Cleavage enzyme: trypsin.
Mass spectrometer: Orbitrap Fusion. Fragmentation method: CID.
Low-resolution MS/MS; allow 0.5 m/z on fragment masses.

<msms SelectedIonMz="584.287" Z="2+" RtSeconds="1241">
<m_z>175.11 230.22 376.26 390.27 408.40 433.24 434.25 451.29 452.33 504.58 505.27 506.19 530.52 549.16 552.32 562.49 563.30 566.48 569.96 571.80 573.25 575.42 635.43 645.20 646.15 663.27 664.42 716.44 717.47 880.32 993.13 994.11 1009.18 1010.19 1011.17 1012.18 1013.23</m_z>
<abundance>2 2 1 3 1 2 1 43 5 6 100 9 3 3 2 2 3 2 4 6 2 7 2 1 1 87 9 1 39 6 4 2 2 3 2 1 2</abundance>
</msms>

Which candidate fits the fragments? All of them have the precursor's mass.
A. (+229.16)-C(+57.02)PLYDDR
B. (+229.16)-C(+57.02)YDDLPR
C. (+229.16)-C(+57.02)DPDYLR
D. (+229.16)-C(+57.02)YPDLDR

C

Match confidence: very strong, 99%
Annotation:
ion	m/z
y3	451.29
y5	663.27
b1	390.27
b2	505.27
b4	717.47
b5	880.32
y4-NH3	549.16
p-H2O(2+)	575.42
y3 iso1	452.33
b2 iso1	506.19
y5 iso1	664.42